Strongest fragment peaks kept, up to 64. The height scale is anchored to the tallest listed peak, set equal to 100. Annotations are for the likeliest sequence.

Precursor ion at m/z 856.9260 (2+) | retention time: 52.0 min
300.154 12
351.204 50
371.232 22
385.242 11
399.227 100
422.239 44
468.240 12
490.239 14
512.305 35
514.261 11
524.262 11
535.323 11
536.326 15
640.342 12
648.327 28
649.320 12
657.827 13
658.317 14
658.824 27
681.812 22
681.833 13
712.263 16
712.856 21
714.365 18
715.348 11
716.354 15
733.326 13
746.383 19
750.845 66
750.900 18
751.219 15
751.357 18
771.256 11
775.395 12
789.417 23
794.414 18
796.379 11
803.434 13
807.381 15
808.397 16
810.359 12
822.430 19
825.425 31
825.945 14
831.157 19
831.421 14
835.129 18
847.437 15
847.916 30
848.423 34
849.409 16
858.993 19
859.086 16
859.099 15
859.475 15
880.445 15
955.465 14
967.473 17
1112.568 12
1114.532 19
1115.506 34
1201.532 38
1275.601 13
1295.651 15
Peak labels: b4 399.227 | y14++ 750.845 | y3 351.204 | y4 422.239 | y11 1201.532 | b5 512.305 | precursor-NH3++ 848.423 | precursor-H2O++ 847.916 | b7 746.383 | b11-CH4SO 1114.532 | y9 967.473 | y15++ 807.381 | y8 880.445 | y12++ 657.827 | LGE internal 300.154 | y7-H2O 775.395 | y5 535.323
Best hit: VLGELSM[Oxidation]SSEELAFGK (99%)
Mods: oxidation on M7; Molecular formula: C74H121N17O27S; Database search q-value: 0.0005; Organism: Bos taurus; Order not fixed by the main ion series: G3-E4, S6-M7, S9-E11, F14-K16

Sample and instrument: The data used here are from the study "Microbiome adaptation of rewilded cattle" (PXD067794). Species sampled: Bos taurus. The sample: material: feces; setting: rewilded free-ranging herd, forest and coastal foraging; extract: microbial cell protein, in-gel tryptic digest. Protein cleavage by trypsin. For these measurements the instrument was timsTOF Pro.